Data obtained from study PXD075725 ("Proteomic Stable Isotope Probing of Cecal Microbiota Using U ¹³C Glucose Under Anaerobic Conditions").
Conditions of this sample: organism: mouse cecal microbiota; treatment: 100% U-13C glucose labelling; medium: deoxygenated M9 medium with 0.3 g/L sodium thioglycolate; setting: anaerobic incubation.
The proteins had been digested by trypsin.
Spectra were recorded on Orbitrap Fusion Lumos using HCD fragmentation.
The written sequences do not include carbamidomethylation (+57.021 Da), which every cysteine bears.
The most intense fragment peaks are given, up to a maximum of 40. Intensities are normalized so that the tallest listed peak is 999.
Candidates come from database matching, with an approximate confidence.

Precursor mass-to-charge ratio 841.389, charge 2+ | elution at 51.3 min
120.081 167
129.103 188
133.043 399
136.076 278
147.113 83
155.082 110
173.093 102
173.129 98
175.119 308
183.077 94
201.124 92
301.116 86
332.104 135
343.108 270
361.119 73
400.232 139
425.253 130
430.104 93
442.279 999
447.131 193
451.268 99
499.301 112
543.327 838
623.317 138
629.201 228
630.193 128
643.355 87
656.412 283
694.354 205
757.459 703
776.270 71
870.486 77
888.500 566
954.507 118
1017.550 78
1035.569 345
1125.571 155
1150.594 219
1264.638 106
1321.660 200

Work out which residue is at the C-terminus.
Arginine, R.

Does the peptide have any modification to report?
The answer is no.

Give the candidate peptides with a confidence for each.
EACGNDFMTITPGIR (prob. 99%)

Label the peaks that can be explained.
| m/z | ion |
|---|---|
| 442.279 | y4 |
| 543.327 | y5 |
| 757.459 | y7 |
| 888.500 | y8 |
| 133.043 | Imm-C(cam) |
| 1035.569 | y9 |
| 175.119 | y1 |
| 656.412 | y6 |
| 343.108 | b3-H2O |
| 629.201 | b6-H2O |
| 1150.594 | y10 |
| 1321.660 | y12 |
| 447.131 | internal CGND |
| 120.081 | Imm-F |
| 332.104 | internal CGN |
| 425.253 | y4-NH3 |
| 155.082 | internal PG |
| 1264.638 | y11 |
| 173.093 | a2 |
| 183.077 | b2-H2O |
| 1017.550 | y9-H2O |
| 870.486 | y8-H2O |
| 361.119 | b3 |
| 776.270 | b7-H2O |